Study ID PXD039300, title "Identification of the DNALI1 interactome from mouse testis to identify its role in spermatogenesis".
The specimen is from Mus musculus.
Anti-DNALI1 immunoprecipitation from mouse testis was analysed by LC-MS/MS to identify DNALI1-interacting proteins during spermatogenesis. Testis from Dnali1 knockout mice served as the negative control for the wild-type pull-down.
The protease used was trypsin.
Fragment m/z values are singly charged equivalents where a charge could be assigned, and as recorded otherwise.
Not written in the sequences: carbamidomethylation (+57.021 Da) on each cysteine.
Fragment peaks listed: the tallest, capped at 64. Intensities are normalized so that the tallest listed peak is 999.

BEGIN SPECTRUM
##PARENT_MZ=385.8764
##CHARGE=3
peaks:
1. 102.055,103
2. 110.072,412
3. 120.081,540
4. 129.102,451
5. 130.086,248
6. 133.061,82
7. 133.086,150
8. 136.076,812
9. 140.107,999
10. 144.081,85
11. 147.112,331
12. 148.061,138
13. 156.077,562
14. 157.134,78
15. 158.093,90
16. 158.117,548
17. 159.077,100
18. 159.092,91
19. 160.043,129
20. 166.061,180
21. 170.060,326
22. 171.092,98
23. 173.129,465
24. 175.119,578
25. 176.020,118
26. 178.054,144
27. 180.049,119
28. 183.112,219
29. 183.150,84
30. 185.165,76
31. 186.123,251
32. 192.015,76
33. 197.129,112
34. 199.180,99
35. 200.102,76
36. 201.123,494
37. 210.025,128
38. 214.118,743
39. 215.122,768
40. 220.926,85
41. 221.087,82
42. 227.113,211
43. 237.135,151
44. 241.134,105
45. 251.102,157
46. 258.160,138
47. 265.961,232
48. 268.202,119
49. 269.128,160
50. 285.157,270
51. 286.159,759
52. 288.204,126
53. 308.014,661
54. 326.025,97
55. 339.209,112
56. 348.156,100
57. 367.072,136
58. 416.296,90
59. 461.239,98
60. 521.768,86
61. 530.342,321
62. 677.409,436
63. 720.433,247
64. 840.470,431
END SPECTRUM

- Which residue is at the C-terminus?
  Arginine (R).

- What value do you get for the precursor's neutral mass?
  With 1.00728 as the proton mass, (m/z − 1.00728) × 3 = 1154.607 Da.

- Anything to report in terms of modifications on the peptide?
  The answer is no.

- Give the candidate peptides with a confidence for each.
  1. LSDYFNIKR (99%)

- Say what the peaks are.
  120.081: immonium F
136.076: immonium Y
158.093: y1-NH3
173.129: a2
175.119: y1
183.112: b2-H2O
201.123: b2
339.209: y5 2+
416.296: y3
521.768: y8 2+
530.342: y4
677.409: y5
840.470: y6

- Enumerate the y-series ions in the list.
  y1, y3, y4, y5, y6 and y8.